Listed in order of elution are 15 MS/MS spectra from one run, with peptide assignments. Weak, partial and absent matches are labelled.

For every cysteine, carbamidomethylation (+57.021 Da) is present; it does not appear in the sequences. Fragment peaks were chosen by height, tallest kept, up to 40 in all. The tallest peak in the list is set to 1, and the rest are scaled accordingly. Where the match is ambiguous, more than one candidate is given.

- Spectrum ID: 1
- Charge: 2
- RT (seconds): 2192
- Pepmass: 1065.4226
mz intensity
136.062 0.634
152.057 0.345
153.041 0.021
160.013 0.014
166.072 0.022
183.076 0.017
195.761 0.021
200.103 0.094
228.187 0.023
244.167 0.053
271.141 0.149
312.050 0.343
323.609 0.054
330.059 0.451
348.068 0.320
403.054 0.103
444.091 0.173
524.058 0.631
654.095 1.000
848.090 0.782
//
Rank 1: AQAVSEEEEEEEGQSSS(+79.97)PK, very weak; alternatively AQAVSEEEEEEEGQS(+79.97)SSPK, very weak; alternatively AQAVSEEEEEEEGQSS(+79.97)SPK, very weak
Observed mass: 2128.831 Da
Identified fragments under the best match:
m/z 271.14: b3
m/z 200.10: b2
m/z 244.17: y2
m/z 183.08: b2-NH3

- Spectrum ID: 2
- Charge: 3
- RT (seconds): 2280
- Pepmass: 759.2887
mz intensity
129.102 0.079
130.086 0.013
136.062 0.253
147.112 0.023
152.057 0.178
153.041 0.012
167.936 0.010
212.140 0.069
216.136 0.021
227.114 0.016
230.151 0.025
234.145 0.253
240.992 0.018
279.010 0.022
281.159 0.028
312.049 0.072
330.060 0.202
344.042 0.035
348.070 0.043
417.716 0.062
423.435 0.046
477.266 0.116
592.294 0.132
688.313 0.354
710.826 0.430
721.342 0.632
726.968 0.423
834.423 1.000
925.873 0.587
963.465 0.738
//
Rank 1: KTS(+79.97)FDENDS(+79.97)EELEDKDSK, moderate; alternatively KT(+79.97)S(+79.97)FDENDSEELEDKDSK, very weak; alternatively KT(+79.97)SFDENDS(+79.97)EELEDKDSK, very weak
Observed mass: 2274.844 Da
Identified fragments under the best match:
m/z 834.42: y7
m/z 963.47: y8
m/z 721.34: y6
m/z 234.15: y2
m/z 592.29: y5
m/z 477.27: y4
m/z 129.10: y1-H2O
m/z 212.14: b2-H2O
m/z 417.72: y7^2
m/z 230.15: b2
m/z 147.11: y1
m/z 216.14: y2-H2O
m/z 130.09: y1-NH3

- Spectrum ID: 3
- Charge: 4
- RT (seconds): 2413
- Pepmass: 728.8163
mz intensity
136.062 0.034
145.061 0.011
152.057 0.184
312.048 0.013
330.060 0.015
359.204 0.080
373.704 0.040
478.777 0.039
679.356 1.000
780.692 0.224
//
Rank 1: unidentified
Observed mass: 2911.236 Da

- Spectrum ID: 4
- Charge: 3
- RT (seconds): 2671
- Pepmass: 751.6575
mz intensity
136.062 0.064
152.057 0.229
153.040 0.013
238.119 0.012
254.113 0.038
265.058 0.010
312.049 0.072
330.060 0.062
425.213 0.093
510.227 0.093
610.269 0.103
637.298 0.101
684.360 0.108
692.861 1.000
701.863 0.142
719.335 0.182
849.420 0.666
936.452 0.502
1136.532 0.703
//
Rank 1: S(+79.97)PSANENSLHAESPGFSQASR, moderate; alternatively SPS(+79.97)ANENSLHAESPGFSQASR, very weak; alternatively SPSANENS(+79.97)LHAESPGFSQASR, very weak
Observed mass: 2251.951 Da
Identified fragments under the best match:
m/z 1136.53: y11
m/z 849.42: y8
m/z 936.45: y9
m/z 610.27: b12-H3PO4^2
m/z 637.30: y12^2
m/z 425.21: y8^2
m/z 510.23: b10-H3PO4^2
m/z 254.11: b3-H3PO4
m/z 265.06: b2

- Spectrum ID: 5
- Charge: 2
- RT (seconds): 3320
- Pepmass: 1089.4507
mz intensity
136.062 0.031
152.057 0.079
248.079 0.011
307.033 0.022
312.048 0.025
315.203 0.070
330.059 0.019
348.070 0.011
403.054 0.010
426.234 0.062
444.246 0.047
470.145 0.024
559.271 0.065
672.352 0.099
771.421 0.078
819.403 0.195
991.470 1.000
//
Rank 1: GS(+79.97)AEGSS(+79.97)DEEGKLVIDEPAK, very weak; alternatively GSAEGS(+79.97)S(+79.97)DEEGKLVIDEPAK, very weak; alternatively GS(+79.97)AEGS(+79.97)SDEEGKLVIDEPAK, very weak
Observed mass: 2176.887 Da
Identified fragments under the best match:
m/z 672.35: y6
m/z 771.42: y7
m/z 315.20: y3
m/z 559.27: y5
m/z 426.23: y4-H2O
m/z 444.25: y4

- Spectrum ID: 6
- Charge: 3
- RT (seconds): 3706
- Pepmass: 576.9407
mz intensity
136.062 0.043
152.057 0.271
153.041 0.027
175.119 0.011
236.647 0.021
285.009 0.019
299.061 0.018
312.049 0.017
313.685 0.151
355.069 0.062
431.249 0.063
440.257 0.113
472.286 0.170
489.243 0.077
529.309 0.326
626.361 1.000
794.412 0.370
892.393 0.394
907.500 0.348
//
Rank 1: LLRS(+79.97)SADS(+79.97)LPGPISR, very weak; alternatively LLRSS(+79.97)ADS(+79.97)LPGPISR, very weak; alternatively LLRS(+79.97)S(+79.97)ADSLPGPISR, very weak
Observed mass: 1727.800 Da
Identified fragments under the best match:
m/z 626.36: y6
m/z 892.39: b8-H3PO4
m/z 529.31: y5
m/z 472.29: y4
m/z 313.69: y6^2
m/z 236.65: y4^2
m/z 175.12: y1

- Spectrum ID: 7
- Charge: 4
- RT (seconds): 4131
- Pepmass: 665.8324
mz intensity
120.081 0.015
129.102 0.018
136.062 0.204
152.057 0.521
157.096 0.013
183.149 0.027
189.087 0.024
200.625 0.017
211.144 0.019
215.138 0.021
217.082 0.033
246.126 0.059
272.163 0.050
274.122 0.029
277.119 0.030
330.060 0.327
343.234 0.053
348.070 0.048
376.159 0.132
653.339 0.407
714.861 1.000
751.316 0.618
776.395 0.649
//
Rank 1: KADGPRPSLDYVELSPLAPSS(+79.97)PQR, weak; alternatively KADGPRPSLDYVELSPLAPS(+79.97)SPQR, very weak
Observed mass: 2659.300 Da
Identified fragments under the best match:
m/z 714.86: b13^2
m/z 751.32: y6
m/z 653.34: y6-H3PO4
m/z 376.16: y6^2
m/z 183.15: int(PL-CO)
m/z 211.14: int(PL)

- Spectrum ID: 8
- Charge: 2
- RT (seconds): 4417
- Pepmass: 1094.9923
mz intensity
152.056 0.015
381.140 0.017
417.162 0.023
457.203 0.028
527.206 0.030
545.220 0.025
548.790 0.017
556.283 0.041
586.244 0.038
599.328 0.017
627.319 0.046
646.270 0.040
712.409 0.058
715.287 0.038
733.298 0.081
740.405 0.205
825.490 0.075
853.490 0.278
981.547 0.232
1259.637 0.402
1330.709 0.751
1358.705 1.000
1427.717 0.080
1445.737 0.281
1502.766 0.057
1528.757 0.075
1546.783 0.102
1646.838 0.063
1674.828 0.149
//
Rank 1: RAEAQALLQDYVSTQS(+79.97)AEE, very strong
Intensity explained: 93% | Observed mass: 2187.970 Da
Identified fragments:
m/z 1358.71: b12
m/z 1330.71: a12
m/z 1259.64: b11
m/z 1445.74: b13
m/z 853.49: b8
m/z 981.55: b9
m/z 740.41: b7
m/z 1674.83: b15
m/z 1546.78: b14
m/z 733.30: y7-H3PO4
m/z 1427.72: b13-H2O
m/z 825.49: a8
m/z 1646.84: a15
m/z 712.41: a7
m/z 627.32: b6
m/z 556.28: b5
m/z 646.27: y6-H3PO4
m/z 545.22: y5-H3PO4
m/z 417.16: y4-H3PO4
m/z 599.33: a6
m/z 548.79: b10^2

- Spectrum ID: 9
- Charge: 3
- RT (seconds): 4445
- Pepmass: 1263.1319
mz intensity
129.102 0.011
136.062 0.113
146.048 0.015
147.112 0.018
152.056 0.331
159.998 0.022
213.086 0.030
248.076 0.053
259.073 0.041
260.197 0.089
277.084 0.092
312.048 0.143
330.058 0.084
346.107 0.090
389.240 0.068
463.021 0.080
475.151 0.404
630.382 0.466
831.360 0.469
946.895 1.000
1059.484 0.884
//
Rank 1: M(+15.99)ES(+79.97)EAGADDS(+79.97)AEEGDLLDDDDNEDRGDDQLELK, strong
Intensity explained: 59% | Observed mass: 3786.374 Da
Identified fragments:
m/z 1059.48: y18^2
m/z 831.36: y14^2
m/z 630.38: y5
m/z 475.15: b4-H3PO4
m/z 277.08: b2
m/z 346.11: b3-H3PO4
m/z 260.20: y2
m/z 389.24: y3
m/z 259.07: b2-H2O
m/z 213.09: b2-CH4SO
m/z 147.11: y1
m/z 129.10: y1-H2O

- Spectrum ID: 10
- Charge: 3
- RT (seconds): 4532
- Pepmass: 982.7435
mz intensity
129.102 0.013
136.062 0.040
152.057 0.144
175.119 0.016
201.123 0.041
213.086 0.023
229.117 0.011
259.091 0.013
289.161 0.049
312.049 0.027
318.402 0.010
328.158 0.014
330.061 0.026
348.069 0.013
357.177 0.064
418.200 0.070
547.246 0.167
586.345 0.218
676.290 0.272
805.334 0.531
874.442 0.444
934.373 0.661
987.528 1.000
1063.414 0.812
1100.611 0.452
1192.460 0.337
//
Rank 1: AKGGNVFEALIQDDS(+79.97)EEEEEEEENR, very strong
Intensity explained: 89% | Observed mass: 2945.209 Da
Identified fragments:
m/z 987.53: b10
m/z 1063.41: y8
m/z 934.37: y7
m/z 805.33: y6
m/z 1100.61: b11
m/z 874.44: b9
m/z 1192.46: y9
m/z 676.29: y5
m/z 547.25: y4
m/z 418.20: y3
m/z 357.18: int(IQD)
m/z 289.16: y2
m/z 175.12: y1
m/z 259.09: int(EE)

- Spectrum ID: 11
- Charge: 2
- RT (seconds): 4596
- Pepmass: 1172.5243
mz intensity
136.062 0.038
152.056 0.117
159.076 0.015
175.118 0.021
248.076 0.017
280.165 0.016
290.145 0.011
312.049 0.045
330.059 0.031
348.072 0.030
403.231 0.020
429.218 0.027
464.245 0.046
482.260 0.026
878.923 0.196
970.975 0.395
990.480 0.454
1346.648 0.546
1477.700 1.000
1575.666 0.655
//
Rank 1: SAEPSPTVMSS(+79.97)SLGSNLSELDR, weak; alternatively SAEPSPTVMSSS(+79.97)LGSNLSELDR, very weak; alternatively SAEPSPTVMS(+79.97)SSLGSNLSELDR, very weak
Observed mass: 2343.034 Da
Identified fragments under the best match:
m/z 1477.70: y14-H3PO4
m/z 1575.67: y14
m/z 1346.65: y13-H3PO4
m/z 990.48: y9
m/z 429.22: int(PTVM)
m/z 482.26: int(PSPTV)
m/z 175.12: y1
m/z 403.23: y3
m/z 159.08: b2
m/z 290.15: y2

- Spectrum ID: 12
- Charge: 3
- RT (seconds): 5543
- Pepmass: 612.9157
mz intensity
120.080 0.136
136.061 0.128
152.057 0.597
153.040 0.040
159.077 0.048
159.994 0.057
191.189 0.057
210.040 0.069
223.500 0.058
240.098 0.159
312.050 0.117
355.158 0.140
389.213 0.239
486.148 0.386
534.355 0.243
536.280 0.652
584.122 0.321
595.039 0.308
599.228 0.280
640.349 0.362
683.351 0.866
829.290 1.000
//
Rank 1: DAS(+79.97)DDLDDLNFFNQK, strong
Intensity explained: 63% | Observed mass: 1835.725 Da
Identified fragments:
m/z 829.29: b8-H3PO4
m/z 683.35: y5
m/z 536.28: y4
m/z 486.15: b5-H3PO4
m/z 584.12: b5
m/z 599.23: b6-H3PO4
m/z 389.21: y3
m/z 120.08: F immonium
m/z 159.08: a2

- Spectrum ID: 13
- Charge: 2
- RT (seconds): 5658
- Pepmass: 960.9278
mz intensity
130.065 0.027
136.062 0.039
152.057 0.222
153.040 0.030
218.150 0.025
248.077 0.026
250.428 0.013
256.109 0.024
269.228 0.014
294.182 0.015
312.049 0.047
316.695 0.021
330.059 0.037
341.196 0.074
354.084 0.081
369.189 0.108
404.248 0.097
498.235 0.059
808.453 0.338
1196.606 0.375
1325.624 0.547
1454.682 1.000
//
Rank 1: S(+79.97)WIEEQEMGSFLSVAK, strong
Intensity explained: 82% | Observed mass: 1919.841 Da
Identified fragments:
m/z 1454.68: y13
m/z 1325.62: y12
m/z 1196.61: y11
m/z 808.45: y8
m/z 369.19: b3-H3PO4
m/z 404.25: y4
m/z 354.08: b2
m/z 498.24: b4-H3PO4
m/z 218.15: y2
m/z 256.11: b2-H3PO4

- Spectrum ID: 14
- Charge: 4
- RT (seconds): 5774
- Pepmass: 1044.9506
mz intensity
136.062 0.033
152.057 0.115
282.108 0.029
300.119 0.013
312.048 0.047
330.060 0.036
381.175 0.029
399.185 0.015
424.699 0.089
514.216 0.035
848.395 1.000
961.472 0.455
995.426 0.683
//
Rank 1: DPSVDITQDLVDESEEERFDDMSS(+79.97)PGLELPSCELSR, very weak; alternatively DPSVDITQDLVDESEEERFDDMS(+79.97)SPGLELPSCELSR, very weak; alternatively DPSVDITQDLVDES(+79.97)EEERFDDMSSPGLELPSCELSR, very weak
Observed mass: 4175.773 Da
Identified fragments under the best match:
m/z 848.40: y7
m/z 961.47: y8
m/z 424.70: y7^2
m/z 514.22: b5
m/z 381.18: b4-H2O
m/z 282.11: b3-H2O
m/z 399.19: b4
m/z 300.12: b3

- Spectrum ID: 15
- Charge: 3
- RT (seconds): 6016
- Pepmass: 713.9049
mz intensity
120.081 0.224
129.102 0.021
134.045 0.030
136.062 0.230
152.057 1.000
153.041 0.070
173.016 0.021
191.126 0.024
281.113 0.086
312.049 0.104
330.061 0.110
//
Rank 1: KEES(+79.97)EES(+79.97)EDDM(+15.99)GFGLFD, weak
Observed mass: 2138.693 Da
Identified fragments:
m/z 120.08: F immonium
m/z 281.11: y2
m/z 134.05: y1

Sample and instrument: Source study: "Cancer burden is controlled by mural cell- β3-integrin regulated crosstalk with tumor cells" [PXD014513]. Species: Mus musculus. The study asks how beta3-integrin on mural cells (pericytes) controls paracrine crosstalk with tumor cells. Phosphoproteomes were compared between wild-type and beta3-integrin-null pericytes, and between B16F0 melanoma cells treated for 24 hours with conditioned medium from wild-type or beta3-integrin-null pericytes. Sample conditions: extract: TiO2 phosphopeptide enrichment. Digestion enzyme: trypsin. Instrument of acquisition: Q Exactive Plus.